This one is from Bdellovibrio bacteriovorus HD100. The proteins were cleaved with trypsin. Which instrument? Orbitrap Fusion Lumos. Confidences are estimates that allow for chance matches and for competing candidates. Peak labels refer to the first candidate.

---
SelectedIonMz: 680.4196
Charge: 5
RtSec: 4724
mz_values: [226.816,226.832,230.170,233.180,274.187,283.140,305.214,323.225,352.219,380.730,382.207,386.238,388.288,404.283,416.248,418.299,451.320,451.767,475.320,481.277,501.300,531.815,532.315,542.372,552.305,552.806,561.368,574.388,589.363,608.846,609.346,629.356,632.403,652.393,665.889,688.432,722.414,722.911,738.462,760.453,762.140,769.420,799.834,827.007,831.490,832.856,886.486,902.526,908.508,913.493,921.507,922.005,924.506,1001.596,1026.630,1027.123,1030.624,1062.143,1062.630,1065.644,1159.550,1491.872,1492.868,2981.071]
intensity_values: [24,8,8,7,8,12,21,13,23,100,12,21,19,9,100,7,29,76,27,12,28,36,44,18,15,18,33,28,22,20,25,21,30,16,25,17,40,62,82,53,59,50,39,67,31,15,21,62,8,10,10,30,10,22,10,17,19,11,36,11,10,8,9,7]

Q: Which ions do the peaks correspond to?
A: y1+ +K(+304.21) = 451.320; y4++ +SLK(+304.21) = 542.372; y9++ = 827.007; y12+++ +GAK(+304.21) = 738.462; y13+++ +A = 762.140; y14+++ +I = 799.834; y15+++ +V = 832.856; b1+ +(+304.21)-V = 404.283; b2+ +A = 475.320; b3+ +V = 574.388; b5+ +EG = 760.453; b6+ +A = 831.490; b7+ +A = 902.526; b8+ +V = 1001.596; int. GAK(+304.21) = 561.368; int. AGAK(+304.21) = 632.403; intact tag = 305.214

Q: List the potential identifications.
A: (+304.21)-VAVEGAAVIAGAK(+304.21)PTEIESLK(+304.21)K(+304.21)
Probability correct: 99%
Also possible: none in contention

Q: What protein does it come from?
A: Geranyltranstransferase (yqiD, Q6MR95), residues 194 to 215.

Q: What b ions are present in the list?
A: b1, b2, b3, b5, b6, b7 and b8.